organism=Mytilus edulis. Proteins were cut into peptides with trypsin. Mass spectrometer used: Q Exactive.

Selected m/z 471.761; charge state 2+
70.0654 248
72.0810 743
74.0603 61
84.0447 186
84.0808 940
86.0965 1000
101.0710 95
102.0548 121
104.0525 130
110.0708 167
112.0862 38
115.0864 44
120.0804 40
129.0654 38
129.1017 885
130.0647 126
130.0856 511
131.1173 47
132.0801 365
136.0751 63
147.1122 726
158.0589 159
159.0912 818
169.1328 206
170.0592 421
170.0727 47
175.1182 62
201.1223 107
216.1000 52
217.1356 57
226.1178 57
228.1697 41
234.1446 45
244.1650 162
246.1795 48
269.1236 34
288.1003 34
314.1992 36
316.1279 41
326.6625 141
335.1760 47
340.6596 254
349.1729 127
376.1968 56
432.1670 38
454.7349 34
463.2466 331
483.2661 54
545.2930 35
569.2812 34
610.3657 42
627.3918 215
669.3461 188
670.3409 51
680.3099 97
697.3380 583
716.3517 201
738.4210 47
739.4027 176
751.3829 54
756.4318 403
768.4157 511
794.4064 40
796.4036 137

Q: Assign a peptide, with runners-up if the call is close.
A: WERPQVK [very high]

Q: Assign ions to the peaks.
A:
* 70.07 = P immonium
* 72.08 = V immonium
* 84.04 = E-18 immonium
* 84.08 = K-17 immonium
* 101.07 = Q immonium
* 102.05 = E immonium
* 112.09 = R-17 immonium
* 129.10 = y(1)-18
* 130.09 = y(1)-17
* 147.11 = y(1)
* 159.09 = W immonium
* 226.12 = PQ internal
* 228.17 = y(2)-18
* 246.18 = y(2)
* 314.20 = y(5)^2
* 316.13 = b(2)
* 340.66 = b(5)-17^2
* 349.17 = b(5)^2
* 463.25 = precursor-17^2
* 569.28 = b(4)
* 610.37 = y(5)-17
* 627.39 = y(5)
* 669.35 = a(5)
* 680.31 = b(5)-17
* 697.34 = b(5)
* 738.42 = y(6)-18
* 739.40 = y(6)-17
* 756.43 = y(6)
* 768.42 = a(6)
* 796.40 = b(6)

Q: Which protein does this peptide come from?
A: CANX (MEDL_52461, A0A8S3U3S3), residues 380 to 386.

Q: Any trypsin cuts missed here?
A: None.

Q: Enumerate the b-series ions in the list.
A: b2, b4, b5 and b6.